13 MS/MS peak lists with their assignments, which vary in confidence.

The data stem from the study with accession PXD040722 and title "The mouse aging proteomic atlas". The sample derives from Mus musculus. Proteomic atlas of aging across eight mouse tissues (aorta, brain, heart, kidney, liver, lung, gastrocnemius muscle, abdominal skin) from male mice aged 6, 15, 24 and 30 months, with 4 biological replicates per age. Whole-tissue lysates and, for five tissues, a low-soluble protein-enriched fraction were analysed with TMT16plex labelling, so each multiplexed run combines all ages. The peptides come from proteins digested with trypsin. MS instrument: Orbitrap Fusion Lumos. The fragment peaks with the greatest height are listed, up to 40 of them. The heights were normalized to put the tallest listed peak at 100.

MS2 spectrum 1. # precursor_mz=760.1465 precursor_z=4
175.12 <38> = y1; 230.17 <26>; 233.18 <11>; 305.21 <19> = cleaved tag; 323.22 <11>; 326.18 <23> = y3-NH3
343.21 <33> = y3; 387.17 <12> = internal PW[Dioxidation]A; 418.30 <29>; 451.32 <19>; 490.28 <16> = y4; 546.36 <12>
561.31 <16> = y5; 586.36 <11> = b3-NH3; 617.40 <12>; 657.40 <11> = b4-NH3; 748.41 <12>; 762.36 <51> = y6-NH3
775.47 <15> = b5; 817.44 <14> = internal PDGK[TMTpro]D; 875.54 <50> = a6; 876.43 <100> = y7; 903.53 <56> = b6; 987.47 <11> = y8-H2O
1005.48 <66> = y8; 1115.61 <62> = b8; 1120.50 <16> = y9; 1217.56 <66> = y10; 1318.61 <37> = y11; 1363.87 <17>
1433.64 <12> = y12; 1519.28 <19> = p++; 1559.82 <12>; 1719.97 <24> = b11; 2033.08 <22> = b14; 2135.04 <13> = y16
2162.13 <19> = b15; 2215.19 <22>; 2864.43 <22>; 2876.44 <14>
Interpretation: [TMTpro]-RAAATQPDGK[TMTpro]DTPDEPW[Dioxidation]AFPAR
Certainty: strong

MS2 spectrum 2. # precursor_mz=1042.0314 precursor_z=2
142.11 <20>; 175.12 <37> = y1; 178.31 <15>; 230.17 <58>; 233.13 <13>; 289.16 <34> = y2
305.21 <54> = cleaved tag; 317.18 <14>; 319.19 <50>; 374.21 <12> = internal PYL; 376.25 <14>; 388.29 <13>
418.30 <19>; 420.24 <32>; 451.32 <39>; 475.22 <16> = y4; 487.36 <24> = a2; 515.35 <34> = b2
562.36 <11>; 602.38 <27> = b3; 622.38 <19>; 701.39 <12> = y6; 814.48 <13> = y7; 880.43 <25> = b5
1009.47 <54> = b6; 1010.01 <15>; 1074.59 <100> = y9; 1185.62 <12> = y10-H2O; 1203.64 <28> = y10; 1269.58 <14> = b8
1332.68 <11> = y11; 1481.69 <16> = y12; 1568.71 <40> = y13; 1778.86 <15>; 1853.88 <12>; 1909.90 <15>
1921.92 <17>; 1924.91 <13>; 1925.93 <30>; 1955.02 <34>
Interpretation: [+304.2071]-PISC[+45.9877]EEPYLLIGENR
Certainty: strong

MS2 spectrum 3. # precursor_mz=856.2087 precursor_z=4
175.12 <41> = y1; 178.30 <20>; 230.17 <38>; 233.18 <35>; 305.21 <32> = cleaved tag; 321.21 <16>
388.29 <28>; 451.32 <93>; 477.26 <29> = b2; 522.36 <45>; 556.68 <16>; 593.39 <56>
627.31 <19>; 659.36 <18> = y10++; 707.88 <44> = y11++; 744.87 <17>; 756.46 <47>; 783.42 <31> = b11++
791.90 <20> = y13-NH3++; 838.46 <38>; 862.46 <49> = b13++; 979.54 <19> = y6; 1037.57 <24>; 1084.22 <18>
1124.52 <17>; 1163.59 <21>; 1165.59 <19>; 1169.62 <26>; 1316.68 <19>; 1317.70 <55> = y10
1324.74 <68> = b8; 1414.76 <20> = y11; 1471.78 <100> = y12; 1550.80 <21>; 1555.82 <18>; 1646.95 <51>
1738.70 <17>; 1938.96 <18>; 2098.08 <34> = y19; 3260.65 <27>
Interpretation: [TMTpro]-GDTGAK[TMTpro]GEP[Oxidation]GATGVQGPP[Oxidation]GPAGEEGK[TMTpro]R
Certainty: very weak

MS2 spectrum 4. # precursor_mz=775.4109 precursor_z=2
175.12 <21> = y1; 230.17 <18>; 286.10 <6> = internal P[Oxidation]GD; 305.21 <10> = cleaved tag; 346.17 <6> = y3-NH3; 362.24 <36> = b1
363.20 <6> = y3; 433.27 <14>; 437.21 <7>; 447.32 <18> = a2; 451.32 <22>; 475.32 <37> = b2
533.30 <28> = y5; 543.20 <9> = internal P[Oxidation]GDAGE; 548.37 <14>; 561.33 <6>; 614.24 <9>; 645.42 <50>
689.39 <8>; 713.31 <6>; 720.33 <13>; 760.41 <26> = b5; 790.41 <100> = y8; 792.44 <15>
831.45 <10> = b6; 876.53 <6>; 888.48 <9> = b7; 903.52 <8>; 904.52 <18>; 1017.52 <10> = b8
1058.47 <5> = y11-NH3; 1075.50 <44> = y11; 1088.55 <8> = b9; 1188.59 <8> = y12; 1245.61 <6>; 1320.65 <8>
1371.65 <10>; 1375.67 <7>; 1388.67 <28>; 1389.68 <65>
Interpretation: [TMTpro]-GLP[Oxidation]GDAGEAVTSR
Certainty: moderate

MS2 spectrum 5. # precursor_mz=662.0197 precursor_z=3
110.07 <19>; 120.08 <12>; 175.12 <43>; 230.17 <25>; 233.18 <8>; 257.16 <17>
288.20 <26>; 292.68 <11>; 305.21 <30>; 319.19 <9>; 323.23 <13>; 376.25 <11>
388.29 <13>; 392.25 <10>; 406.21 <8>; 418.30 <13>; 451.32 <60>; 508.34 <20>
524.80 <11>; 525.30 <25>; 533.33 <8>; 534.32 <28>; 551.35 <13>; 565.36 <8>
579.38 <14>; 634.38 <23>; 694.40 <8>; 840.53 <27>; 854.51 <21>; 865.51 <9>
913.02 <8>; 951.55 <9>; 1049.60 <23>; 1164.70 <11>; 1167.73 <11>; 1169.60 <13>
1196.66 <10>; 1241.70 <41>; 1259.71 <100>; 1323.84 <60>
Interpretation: none found

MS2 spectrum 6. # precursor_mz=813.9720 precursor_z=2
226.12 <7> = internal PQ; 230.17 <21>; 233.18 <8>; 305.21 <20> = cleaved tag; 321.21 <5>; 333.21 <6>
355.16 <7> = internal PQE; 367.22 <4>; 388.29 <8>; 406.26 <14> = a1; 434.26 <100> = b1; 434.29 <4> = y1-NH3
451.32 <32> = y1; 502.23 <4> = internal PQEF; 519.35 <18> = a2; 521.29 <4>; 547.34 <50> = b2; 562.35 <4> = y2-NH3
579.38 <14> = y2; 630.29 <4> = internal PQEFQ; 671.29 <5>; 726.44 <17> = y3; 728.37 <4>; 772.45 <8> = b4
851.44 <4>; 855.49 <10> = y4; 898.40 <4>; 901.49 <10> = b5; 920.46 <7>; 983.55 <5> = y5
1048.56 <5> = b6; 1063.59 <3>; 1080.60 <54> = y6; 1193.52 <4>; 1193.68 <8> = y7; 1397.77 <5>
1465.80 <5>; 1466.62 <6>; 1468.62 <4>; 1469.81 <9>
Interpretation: [TMTpro]-EIPQEFQK[TMTpro]
Certainty: very strong

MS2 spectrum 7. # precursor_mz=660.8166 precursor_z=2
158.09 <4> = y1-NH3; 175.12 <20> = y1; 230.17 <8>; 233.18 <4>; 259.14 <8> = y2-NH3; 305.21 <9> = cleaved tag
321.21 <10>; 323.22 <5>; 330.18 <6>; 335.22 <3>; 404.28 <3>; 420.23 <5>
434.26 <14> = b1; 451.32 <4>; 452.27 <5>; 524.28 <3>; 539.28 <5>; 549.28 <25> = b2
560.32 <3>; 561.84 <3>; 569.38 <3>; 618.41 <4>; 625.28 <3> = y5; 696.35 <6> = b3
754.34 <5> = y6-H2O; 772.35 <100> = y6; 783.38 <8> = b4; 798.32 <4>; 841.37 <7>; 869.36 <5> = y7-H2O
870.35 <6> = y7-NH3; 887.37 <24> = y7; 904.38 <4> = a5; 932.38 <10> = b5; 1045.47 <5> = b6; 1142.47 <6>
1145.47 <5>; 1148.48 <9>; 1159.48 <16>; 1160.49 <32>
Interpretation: [+304.2071]-EN[+0.9840]FSC[+45.9877]LTR
Certainty: strong

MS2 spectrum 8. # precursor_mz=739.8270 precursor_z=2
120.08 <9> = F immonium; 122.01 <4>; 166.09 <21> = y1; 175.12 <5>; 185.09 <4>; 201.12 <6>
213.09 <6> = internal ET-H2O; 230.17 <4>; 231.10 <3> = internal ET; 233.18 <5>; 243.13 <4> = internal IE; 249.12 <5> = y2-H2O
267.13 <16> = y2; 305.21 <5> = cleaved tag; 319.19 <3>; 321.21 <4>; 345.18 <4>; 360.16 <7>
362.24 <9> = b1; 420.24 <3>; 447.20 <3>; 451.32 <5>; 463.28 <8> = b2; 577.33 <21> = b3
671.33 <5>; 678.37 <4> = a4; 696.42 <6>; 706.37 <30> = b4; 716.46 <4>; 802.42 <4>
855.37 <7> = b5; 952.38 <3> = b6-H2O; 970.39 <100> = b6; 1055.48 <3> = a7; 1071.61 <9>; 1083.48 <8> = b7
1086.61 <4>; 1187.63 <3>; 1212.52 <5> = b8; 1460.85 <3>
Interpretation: [+304.2071]-GTNEC[+45.9877]DIETF
Certainty: strong

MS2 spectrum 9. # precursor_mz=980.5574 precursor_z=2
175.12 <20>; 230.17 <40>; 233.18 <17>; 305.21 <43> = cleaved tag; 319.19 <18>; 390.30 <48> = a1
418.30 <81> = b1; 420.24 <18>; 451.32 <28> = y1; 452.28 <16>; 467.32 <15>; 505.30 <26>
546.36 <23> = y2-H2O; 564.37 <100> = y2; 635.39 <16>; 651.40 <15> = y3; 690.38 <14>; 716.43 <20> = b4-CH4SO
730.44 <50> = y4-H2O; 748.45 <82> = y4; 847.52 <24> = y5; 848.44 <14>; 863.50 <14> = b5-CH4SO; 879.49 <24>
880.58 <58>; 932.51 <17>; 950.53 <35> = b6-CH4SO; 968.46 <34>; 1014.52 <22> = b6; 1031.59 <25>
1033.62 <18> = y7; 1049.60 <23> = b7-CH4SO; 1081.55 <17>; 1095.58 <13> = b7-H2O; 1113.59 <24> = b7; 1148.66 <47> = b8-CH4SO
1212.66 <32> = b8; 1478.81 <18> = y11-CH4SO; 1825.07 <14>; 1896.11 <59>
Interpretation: [TMTpro]-IM[Oxidation]NTFSVVPSP[Oxidation]K[TMTpro]
Certainty: moderate

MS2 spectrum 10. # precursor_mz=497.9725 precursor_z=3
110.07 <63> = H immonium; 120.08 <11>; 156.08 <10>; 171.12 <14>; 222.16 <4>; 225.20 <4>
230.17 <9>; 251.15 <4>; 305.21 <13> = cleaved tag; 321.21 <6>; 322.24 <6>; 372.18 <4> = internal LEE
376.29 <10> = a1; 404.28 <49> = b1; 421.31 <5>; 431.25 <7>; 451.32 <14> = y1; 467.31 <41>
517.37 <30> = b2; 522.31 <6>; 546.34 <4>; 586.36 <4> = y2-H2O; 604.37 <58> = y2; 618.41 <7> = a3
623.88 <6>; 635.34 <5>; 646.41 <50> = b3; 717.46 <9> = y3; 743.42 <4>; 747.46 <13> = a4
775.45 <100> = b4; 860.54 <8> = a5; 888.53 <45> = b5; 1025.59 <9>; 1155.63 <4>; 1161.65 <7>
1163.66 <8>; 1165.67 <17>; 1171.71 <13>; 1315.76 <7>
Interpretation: [TMTpro]-VLEELH[Oxidation]K[TMTpro]
Certainty: strong

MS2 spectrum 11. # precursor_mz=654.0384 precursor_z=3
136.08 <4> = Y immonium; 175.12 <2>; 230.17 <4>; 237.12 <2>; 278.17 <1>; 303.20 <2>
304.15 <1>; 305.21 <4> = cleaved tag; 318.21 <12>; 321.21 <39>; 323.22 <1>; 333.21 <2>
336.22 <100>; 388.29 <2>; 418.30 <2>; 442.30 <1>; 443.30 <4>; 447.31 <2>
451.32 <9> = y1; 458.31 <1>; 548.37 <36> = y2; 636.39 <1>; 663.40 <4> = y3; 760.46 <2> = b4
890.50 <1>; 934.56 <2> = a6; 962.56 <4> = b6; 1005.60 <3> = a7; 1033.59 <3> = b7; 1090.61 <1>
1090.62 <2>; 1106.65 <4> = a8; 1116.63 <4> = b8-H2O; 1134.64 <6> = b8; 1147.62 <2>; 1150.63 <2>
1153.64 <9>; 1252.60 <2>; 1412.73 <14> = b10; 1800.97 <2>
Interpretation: [TMTpro]-RGLETTATYDPK[TMTpro]
Certainty: very strong

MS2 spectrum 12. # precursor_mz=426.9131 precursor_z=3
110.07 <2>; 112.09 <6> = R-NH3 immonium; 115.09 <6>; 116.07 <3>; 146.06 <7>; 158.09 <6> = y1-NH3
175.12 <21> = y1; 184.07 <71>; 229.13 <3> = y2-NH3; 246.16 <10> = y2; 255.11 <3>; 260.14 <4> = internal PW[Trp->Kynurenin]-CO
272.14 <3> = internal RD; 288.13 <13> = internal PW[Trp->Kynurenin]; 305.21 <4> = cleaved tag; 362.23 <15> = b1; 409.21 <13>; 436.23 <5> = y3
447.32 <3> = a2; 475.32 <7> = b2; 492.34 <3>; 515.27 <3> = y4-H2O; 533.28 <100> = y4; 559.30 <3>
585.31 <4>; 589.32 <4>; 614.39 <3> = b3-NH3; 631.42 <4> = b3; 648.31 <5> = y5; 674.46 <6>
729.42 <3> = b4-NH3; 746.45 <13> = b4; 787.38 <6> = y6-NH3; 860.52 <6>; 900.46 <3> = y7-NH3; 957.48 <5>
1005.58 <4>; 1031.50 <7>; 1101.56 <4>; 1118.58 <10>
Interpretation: [TMTpro]-GLRDPW[Trp->Kynurenin]AR
Certainty: strong

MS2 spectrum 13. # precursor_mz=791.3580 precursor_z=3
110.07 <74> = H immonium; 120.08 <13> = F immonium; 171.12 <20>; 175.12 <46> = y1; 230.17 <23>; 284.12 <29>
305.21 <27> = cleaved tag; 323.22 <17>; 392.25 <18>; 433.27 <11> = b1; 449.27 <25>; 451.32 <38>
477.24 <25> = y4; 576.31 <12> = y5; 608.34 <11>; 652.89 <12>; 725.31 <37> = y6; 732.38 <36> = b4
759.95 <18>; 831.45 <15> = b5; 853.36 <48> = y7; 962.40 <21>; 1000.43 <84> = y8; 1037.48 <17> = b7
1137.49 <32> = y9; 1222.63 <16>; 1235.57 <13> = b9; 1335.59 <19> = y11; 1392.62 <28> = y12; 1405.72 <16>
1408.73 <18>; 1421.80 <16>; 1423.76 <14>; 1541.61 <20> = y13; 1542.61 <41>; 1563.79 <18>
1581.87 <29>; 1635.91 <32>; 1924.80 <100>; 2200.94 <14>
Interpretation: [+304.2071]-QP[+15.9949]GEVC[+45.9877]GPTHFQC[+45.9877]VSTNR
Certainty: very weak